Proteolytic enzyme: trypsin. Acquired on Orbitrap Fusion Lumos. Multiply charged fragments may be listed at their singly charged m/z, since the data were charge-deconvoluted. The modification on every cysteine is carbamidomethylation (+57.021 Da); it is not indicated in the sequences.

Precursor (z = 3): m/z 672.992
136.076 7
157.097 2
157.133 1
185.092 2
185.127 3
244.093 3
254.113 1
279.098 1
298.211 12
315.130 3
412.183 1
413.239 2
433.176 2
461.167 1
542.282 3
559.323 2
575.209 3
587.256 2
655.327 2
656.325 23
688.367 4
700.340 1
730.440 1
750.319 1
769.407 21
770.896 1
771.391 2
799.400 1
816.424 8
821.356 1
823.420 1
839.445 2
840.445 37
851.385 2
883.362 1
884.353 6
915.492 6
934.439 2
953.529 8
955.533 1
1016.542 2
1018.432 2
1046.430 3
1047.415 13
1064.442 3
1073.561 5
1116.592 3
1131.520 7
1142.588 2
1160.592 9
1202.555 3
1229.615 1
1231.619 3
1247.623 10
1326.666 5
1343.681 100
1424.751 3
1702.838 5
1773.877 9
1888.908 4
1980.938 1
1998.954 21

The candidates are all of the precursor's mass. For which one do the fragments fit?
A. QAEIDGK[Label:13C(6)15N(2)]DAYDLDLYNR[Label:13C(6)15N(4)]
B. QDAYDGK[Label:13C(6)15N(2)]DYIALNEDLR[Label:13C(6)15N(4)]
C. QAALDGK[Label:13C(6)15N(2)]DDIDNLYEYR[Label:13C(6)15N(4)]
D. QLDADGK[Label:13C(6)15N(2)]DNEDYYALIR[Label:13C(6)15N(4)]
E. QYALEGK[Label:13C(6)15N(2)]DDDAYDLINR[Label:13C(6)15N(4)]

Candidate B. The number of matched b and y ions is 2 for A, 17 for B, 2 for C, 4 for D and 2 for E.

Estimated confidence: 0.99
Peaks accounted for:
185.127 y1+
298.211 y2+
413.239 y3+
542.282 y4+
656.325 y5+
769.407 y6+
840.445 y7+
953.529 y8+
1116.592 y9+
1231.619 y10+
1424.751 y12+
1702.838 y14+
1773.877 y15+
1888.908 y16+
244.093 b2+
315.130 b3+
1064.442 b9+
823.420 y7-NH3+
461.167 b4-NH3+
575.209 b5-H2O+
883.362 b8-H2O+
884.353 b8-NH3+
1046.430 b9-H2O+
1047.415 b9-NH3+
851.385 b15-H2O++
279.098 internal YD
136.076 immonium Y